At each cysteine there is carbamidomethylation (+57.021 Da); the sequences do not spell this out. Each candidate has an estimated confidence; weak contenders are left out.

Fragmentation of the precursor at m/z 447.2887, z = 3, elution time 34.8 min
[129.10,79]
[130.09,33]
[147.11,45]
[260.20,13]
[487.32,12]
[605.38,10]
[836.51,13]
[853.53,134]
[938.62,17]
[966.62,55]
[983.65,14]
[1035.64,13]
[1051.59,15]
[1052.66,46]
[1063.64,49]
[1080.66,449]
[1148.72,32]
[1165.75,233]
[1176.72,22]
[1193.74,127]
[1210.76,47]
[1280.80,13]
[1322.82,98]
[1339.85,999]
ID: RIKRALDLNLK
ID confidence: 90%
Calculated monoisotopic mass: 1338.8460 Da; Explained intensity: 91%; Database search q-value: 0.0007; Protein: Cytochrome b-c1 complex subunit 7 (UQCRB, P14927); Location: 62-72; Species: Homo sapiens; Precursor neutral mass: 1338.844 Da; Residues the ladder does not order: R1-D7
Matched peaks: 147.11 y1, 260.20 y2, 487.32 y4, 853.53 b7, 966.62 b8, 1080.66 b9, 1193.74 b10, 129.10 y1-18, 130.09 y1-17, 836.51 b7-17, 1063.64 b9-17, 1176.72 b10-17, 938.62 a8, 1052.66 a9, 1165.75 a10, 1339.85 p

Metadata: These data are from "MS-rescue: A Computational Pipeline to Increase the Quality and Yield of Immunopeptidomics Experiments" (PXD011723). Sample source (organism): Homo sapiens. Undigested sample; no protease applied. Instrument for these spectra: Orbitrap Fusion Lumos.